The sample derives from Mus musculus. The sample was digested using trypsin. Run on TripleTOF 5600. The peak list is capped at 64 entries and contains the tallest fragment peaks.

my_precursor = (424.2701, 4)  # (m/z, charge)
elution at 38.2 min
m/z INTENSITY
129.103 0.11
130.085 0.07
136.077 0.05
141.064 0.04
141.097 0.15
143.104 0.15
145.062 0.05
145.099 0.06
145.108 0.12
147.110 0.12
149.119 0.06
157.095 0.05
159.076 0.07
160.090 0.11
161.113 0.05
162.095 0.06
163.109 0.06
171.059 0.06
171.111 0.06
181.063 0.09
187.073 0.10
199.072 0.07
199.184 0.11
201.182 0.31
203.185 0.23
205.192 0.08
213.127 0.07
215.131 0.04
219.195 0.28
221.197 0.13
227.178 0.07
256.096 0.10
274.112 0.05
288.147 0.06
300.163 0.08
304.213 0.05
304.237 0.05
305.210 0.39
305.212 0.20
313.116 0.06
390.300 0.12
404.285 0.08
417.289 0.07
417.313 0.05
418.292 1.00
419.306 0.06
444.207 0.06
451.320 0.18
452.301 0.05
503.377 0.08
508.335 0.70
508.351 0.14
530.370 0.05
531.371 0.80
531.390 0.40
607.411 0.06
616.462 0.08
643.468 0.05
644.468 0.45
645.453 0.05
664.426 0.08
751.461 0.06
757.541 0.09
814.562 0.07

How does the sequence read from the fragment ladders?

Precursor m/z 424.2701, charge 4+, neutral mass 1693.051 Da.

y-ion series, C-terminus onward, starting at 19.018 (water plus a proton):
y1 451.320: +432.302 = K(+304.21)
y2 508.335: +57.015 = G
y3 607.411: +99.076 = V
y4 664.426: +57.015 = G
y5 751.461: +87.035 = S
Taking the last y ion from MH+ leaves 942.60 = a gap, not read here

We read the b series from the N-terminus, starting from a proton (1.007):
b1 418.292: +417.285 = L/I with the terminal +304.21
b2 531.390: +113.098 = L/I
b3 644.468: +113.078 = L/I
b4 757.541: +113.073 = L/I
b5 814.562: +57.021 = G

Across the two ladders, b 814.562 to the complement of y 751.461: 129.04 = E

Sequence matched: (+304.21)-ILIIGESGVGK(+304.21) (theoretical mass 1693.060 Da). The ladders do not distinguish L from I.

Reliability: very strong, 99%
What each peak is: 304.213 = y3^2, 305.212 = cleaved tag, 390.300 = a1, 418.292 = b1, 451.320 = y1, 503.377 = a2, 508.335 = y2, 531.390 = b2, 607.411 = y3, 616.462 = a3, 644.468 = b3, 664.426 = y4, 751.461 = y5, 757.541 = b4, 814.562 = b5